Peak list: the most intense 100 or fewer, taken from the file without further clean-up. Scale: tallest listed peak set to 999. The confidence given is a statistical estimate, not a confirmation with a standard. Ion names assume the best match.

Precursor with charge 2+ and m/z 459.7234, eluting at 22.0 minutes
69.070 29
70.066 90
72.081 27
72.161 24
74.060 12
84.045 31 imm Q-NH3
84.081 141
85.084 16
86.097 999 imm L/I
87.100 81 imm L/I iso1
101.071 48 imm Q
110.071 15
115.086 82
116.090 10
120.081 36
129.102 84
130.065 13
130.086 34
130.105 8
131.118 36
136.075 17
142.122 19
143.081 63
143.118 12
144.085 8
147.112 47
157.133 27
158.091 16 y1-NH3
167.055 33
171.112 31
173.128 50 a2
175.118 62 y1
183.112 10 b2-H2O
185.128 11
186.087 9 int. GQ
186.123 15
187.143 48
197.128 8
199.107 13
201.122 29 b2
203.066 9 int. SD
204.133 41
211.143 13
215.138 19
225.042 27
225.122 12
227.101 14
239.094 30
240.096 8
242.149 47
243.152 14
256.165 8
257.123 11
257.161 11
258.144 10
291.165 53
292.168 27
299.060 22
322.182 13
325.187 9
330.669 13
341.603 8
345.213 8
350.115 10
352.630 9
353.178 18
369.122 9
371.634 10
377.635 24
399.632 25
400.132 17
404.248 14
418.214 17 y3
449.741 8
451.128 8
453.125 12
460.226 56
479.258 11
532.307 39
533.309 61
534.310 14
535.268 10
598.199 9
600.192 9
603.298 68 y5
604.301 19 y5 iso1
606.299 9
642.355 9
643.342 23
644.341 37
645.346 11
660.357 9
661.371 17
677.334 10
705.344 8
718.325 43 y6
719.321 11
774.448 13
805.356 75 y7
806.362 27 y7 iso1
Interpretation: ISDGQGWR
Confidence: 98%
Mods: none
Monoisotopic mass: 917.4355 Da
Precursor error: -3.6 ppm
Explained intensity: 45%
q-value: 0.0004
Observed mass: 917.432 Da

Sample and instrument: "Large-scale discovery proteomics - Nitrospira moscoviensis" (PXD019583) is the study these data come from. The origin of the sample is Nitrospira moscoviensis. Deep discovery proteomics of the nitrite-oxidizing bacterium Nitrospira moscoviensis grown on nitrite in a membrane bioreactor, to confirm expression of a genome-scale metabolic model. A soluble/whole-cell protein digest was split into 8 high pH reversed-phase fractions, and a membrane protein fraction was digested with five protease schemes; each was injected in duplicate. The sample: run type: fraction series; strain: M-1; genome: NZ_CP011801.1; material: cells; medium: NOB mineral salts medium with nitrite; setting: membrane bioreactor, steady state; extract: soluble protein fraction, high pH reversed-phase fractionated; fraction: high pH fraction 3. The protease here was trypsin. Tandem mass spectra were obtained on Q Exactive.